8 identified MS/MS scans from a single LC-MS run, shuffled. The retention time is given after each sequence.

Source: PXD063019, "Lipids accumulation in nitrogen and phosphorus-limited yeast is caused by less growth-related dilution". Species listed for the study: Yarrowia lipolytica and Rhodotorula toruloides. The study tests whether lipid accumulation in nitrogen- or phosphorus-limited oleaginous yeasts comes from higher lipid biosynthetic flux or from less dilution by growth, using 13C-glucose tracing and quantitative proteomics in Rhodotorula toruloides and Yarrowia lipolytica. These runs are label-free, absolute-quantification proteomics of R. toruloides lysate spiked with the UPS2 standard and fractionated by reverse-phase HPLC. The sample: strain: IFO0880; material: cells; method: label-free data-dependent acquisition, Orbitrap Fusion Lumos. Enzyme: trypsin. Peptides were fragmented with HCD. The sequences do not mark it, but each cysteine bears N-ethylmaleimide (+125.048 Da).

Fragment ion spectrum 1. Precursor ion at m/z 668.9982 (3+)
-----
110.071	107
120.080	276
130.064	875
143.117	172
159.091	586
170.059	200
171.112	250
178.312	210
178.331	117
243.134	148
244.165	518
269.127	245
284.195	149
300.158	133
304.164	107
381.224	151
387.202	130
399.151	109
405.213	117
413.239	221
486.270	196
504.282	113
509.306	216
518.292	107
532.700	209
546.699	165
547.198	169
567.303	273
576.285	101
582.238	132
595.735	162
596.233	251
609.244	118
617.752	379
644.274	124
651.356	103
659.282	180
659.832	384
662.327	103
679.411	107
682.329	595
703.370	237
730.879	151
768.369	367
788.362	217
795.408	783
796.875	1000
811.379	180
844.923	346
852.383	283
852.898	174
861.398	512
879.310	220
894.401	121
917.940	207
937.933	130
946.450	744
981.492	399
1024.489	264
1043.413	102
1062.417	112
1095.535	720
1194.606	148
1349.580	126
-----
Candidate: IGLEGPDEVNWLDWHPK
Est. probability: 99%
Peaks accounted for: immonium H = 110.071, a2 = 143.117, immonium W = 159.091, b2 = 171.112, internal-LE = 243.134, y2 = 244.165, b3 = 284.195, internal-GLE = 300.158, y3 = 381.224, internal-EGPD = 399.151, b4 = 413.239, y10++ = 662.327, y12++ = 768.369, y13-NH3++ = 788.362, y6 = 795.408, y13++ = 796.875, b8 = 811.379, y14-H2O++ = 852.383, y14++ = 861.398, y15++ = 917.940, y16-NH3++ = 937.933, y16++ = 946.450, y7 = 981.492, b10 = 1024.489, y8 = 1095.535, y9 = 1194.606
tR = 81.0 min

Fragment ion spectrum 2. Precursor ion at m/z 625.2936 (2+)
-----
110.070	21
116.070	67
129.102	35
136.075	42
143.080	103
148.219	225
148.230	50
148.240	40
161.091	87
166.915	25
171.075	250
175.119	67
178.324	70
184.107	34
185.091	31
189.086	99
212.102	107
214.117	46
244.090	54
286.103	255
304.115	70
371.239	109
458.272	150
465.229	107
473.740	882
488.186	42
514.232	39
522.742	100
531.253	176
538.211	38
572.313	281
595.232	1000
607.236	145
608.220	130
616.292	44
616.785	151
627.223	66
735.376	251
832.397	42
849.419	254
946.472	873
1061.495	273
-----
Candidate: STDPNYNSPVR
Est. probability: 99%
Peaks accounted for: immonium Y = 136.075, a2 = 161.091, b2-H2O = 171.075, y1 = 175.119, internal-PN-CO = 184.107, internal-SP = 185.091, b2 = 189.086, internal-PN = 212.102, b3-H2O = 286.103, b3 = 304.115, y3 = 371.239, y4 = 458.272, y8-NH3++ = 465.229, y8++ = 473.740, y9-NH3++ = 522.742, y9++ = 531.253, y5 = 572.313, p-H2O++ = 616.292, p-NH3++ = 616.785, y6 = 735.376, y7-NH3 = 832.397, y7 = 849.419, y8 = 946.472, y9 = 1061.495
tR = 26.1 min

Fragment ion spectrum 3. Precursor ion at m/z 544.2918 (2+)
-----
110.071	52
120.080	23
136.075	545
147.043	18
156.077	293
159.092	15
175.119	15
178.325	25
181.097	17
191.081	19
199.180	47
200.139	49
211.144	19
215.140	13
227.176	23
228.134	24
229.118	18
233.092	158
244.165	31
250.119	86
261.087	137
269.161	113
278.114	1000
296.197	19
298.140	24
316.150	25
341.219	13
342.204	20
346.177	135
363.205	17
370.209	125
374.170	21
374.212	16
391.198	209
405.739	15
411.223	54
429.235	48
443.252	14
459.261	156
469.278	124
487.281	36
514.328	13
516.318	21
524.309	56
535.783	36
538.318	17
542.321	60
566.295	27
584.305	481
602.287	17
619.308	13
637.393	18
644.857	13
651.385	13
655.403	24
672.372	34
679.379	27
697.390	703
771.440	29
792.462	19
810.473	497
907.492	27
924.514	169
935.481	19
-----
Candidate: YNILDVTLH
Est. probability: 99%
Peaks accounted for: immonium H = 110.071, immonium Y = 136.075, y1 = 156.077, internal-IL-CO = 199.180, internal-NI-CO = 200.139, internal-TL = 215.140, internal-IL = 227.176, internal-NI = 228.134, internal-LD = 229.118, a2 = 250.119, b2-NH3 = 261.087, y2 = 269.161, b2 = 278.114, internal-DVT-H2O = 298.140, internal-DVT = 316.150, internal-NIL = 341.219, internal-ILD = 342.204, a3 = 363.205, y3 = 370.209, b3-NH3 = 374.170, b3 = 391.198, y7++ = 405.739, internal-LDVT = 429.235, y4 = 469.278, p-NH3++ = 535.783, y5-H2O = 566.295, y5 = 584.305, b5-NH3 = 602.287, b5 = 619.308, y6-H2O = 679.379, y6 = 697.390, y7-H2O = 792.462, y7 = 810.473, y8-NH3 = 907.492, y8 = 924.514
tR = 73.8 min

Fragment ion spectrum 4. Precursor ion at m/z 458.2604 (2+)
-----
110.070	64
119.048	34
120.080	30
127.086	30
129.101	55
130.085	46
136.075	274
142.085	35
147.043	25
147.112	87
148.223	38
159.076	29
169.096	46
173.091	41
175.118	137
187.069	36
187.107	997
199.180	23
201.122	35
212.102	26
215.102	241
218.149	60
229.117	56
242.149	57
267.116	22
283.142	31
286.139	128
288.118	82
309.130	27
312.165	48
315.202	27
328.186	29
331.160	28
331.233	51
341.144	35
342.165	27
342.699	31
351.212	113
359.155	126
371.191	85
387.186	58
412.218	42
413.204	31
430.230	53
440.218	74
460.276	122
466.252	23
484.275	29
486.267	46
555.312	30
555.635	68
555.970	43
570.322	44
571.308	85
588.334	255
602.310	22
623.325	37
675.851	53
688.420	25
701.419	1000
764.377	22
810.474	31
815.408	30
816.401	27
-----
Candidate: DVLQQ[Deamidated]LAK
Est. probability: 98%
Peaks accounted for: y1-H2O = 129.101, y1-NH3 = 130.085, y1 = 147.112, a2 = 187.107, y2-NH3 = 201.122, b2 = 215.102, y2 = 218.149, internal-LQ = 242.149, b3 = 328.186, y3 = 331.233, y6-NH3++ = 342.699, y6++ = 351.212, internal-LQQ[Deamidated] = 371.191, y4 = 460.276, internal-LQQ[Deamidated]L = 484.275, y5-NH3 = 571.308, y5 = 588.334, y6 = 701.419
tR = 55.4 min

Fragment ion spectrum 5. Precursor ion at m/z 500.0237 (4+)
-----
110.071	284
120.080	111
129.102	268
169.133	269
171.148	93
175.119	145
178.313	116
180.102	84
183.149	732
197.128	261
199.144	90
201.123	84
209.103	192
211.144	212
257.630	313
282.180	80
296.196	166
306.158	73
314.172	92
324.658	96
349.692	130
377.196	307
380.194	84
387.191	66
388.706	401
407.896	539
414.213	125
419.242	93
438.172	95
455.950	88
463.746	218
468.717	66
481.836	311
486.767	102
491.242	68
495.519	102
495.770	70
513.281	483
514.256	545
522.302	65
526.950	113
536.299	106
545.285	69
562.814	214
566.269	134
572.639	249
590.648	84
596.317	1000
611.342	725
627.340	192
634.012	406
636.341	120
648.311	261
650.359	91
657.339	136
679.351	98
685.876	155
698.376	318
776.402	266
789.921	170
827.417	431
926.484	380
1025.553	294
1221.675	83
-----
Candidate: PIAHNDKPVVVEALHAMR
Est. probability: 99%
Peaks accounted for: immonium H = 110.071, internal-PV-CO = 169.133, internal-VV-CO = 171.148, y1 = 175.119, a2 = 183.149, internal-PV = 197.128, internal-VV = 199.144, internal-AH = 209.103, b2 = 211.144, y4++ = 257.630, b3 = 282.180, internal-PVV = 296.196, y2 = 306.158, y5++ = 314.172, b6++ = 324.658, y6++ = 349.692, y3 = 377.196, b7-NH3++ = 380.194, b7++ = 388.706, y11+++ = 407.896, y7++ = 414.213, b4 = 419.242, internal-AHND = 438.172, y8++ = 463.746, b9++ = 486.767, p-H2O++++ = 495.519, p-NH3++++ = 495.770, y9++ = 513.281, y4 = 514.256, y14+++ = 526.950, b10++ = 536.299, y10++ = 562.814, y15+++ = 572.639, y16+++ = 596.317, y11++ = 611.342, y5 = 627.340, y17+++ = 634.012, b6 = 648.311, b12++ = 650.359, b13++ = 685.876, y6 = 698.376, b7 = 776.402, y14++ = 789.921, y7 = 827.417, y8 = 926.484, y9 = 1025.553, y11 = 1221.675
tR = 46.2 min

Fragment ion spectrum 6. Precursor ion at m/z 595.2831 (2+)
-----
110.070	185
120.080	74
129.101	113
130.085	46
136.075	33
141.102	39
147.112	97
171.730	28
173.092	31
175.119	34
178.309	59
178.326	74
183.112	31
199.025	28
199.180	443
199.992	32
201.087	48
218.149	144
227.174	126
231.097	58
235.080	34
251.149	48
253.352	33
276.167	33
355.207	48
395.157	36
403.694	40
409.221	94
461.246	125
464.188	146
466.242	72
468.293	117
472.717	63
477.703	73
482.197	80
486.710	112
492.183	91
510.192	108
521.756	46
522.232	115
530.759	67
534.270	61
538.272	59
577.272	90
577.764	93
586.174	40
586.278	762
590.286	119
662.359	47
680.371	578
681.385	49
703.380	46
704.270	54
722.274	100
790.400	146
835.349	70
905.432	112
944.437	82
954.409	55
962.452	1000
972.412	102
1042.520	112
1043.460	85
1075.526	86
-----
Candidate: EENHPDLHAK
Est. probability: 99%
Peaks accounted for: immonium H = 110.070, y1-H2O = 129.101, y1-NH3 = 130.085, y1 = 147.112, y2 = 218.149, a2 = 231.097, internal-LH = 251.149, y3 = 355.207, y7++ = 409.221, internal-NHPD = 464.188, y8++ = 466.242, y4 = 468.293, b8-H2O++ = 477.703, a4 = 482.197, b8++ = 486.710, b4-H2O = 492.183, b4 = 510.192, y9-H2O++ = 521.756, b9++ = 522.232, y9++ = 530.759, p-H2O++ = 586.278, y6-H2O = 662.359, y6 = 680.371, b6-H2O = 704.270, b6 = 722.274, b7 = 835.349, b8-H2O = 954.409, b8 = 972.412, y9-H2O = 1042.520, b9 = 1043.460
tR = 38.2 min

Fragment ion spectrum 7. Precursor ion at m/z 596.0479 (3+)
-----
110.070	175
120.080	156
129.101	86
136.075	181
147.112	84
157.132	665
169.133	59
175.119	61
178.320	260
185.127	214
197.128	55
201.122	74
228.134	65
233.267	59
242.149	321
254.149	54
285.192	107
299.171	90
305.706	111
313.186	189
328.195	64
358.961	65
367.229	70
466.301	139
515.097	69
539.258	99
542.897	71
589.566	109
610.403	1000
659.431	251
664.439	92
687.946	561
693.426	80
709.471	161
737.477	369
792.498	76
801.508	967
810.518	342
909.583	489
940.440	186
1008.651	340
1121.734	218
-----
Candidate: ALGAVGPVLVVTVPPIRK
Est. probability: 99%
Peaks accounted for: y1-H2O = 129.101, y1 = 147.112, a2 = 157.132, internal-PV-CO = 169.133, b2 = 185.127, internal-PV = 197.128, internal-VT = 201.122, internal-GAV = 228.134, b3 = 242.149, internal-VGP = 254.149, a4 = 285.192, y5++ = 305.706, b4 = 313.186, y5 = 610.403, y12++ = 659.431, y13++ = 687.946, y6 = 709.471, y14++ = 737.477, y7-H2O = 792.498, y16++ = 801.508, y7 = 810.518, y8 = 909.583, y9 = 1008.651, y10 = 1121.734
tR = 77.4 min

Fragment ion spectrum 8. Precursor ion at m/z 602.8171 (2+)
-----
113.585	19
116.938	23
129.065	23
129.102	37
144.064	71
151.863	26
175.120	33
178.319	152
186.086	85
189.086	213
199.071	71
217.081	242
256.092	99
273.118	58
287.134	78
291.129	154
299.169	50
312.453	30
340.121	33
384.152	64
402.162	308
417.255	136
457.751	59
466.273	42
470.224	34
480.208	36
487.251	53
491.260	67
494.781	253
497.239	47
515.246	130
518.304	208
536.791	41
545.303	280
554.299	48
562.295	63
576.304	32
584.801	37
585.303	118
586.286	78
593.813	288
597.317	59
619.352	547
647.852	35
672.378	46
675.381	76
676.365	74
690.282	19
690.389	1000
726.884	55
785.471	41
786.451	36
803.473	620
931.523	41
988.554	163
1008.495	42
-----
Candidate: DTGQLATTGGRK
Est. probability: 99%
Peaks accounted for: y1-H2O = 129.102, internal-GQ = 186.086, a2 = 189.086, b2-H2O = 199.071, b2 = 217.081, b3-H2O = 256.092, internal-TGQ = 287.134, internal-GQL = 299.169, b4-H2O = 384.152, b4 = 402.162, y4 = 417.255, y9-NH3++ = 457.751, y9++ = 466.273, a5 = 487.251, y10++ = 494.781, b5-H2O = 497.239, b5 = 515.246, y5 = 518.304, y11-NH3++ = 536.791, y11++ = 545.303, b6 = 586.286, p-H2O++ = 593.813, y6 = 619.352, y7-H2O = 672.378, y7 = 690.389, y8-NH3 = 786.451, y8 = 803.473, y9 = 931.523, y10 = 988.554
tR = 27.6 min